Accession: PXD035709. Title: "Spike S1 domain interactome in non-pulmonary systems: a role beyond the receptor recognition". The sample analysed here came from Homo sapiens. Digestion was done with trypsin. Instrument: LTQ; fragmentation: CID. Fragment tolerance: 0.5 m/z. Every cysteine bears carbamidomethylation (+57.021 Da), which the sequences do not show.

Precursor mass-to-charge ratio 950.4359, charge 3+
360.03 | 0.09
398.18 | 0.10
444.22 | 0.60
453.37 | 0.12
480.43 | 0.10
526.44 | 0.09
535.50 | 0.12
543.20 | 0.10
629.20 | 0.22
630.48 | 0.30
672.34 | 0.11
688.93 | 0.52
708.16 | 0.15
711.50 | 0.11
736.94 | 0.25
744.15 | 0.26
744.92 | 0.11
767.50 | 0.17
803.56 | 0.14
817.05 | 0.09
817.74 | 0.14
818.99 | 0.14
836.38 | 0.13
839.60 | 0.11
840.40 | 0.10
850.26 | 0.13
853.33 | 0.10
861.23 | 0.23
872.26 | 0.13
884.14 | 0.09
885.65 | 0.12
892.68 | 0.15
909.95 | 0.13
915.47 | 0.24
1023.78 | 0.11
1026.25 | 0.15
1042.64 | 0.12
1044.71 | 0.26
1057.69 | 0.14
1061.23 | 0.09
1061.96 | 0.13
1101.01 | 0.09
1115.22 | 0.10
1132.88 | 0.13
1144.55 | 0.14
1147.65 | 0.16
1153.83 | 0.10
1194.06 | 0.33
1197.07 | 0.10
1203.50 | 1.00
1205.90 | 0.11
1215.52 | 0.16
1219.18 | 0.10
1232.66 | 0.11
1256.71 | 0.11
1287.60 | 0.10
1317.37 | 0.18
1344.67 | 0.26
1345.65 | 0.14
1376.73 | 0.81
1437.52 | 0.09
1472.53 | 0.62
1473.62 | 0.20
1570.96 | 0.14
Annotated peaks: 444.22 [y4], 543.20 [y5], 630.48 [y6], 688.93 [y13 2+], 1026.25 [y19 2+], 1203.50 [b22 2+], 1215.52 [b11], 1219.18 [y22 2+], 1317.37 [y24 2+], 1344.67 [b12], 1345.65 [b12 13C], 1376.73 [y13]
Proposed peptides: {"SEPVKEESSELEQ(deam)PFAQDTSSVGPDR": "likely, 80%"}